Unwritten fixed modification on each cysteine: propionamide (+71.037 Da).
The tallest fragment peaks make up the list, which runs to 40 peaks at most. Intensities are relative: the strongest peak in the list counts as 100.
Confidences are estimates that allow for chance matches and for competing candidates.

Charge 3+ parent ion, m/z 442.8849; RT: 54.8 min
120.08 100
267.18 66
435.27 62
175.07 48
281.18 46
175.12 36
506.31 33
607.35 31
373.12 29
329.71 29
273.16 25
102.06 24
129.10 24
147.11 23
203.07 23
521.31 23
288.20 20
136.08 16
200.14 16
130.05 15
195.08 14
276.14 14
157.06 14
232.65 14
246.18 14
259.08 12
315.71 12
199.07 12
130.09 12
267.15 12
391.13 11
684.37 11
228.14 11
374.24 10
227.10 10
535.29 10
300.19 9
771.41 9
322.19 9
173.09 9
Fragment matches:
  175.12 y1
  288.20 y2
  435.27 y3
  506.31 y4
  607.35 y5
  391.13 b3
  259.08 b2-H2O
  373.12 b3-H2O
  102.06 a1
  120.08 imm(F)
Suggested sequence: EM[Oxidation]NLSETAFIR
ID confidence: firm
PTMs: oxidation on M2
Explained intensity: 39%
Bonds covered: 6 of 10
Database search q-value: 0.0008
Protein match: Phenazine biosynthesis-like domain-containing protein (PBLD, Q2HJF4)
Location: 41-51
Organism: Bos taurus
Order not fixed by the main ion series: E1-N3, L4-E6

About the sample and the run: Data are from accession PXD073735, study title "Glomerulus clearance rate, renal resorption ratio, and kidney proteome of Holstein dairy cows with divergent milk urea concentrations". Biological source: Bos taurus. The sample: strain: German Holstein; material: kidney cortex and medulla; medium: total mixed ration, 15% crude protein. The enzyme used for digestion was trypsin. The mass spectrometer was Q Exactive HF.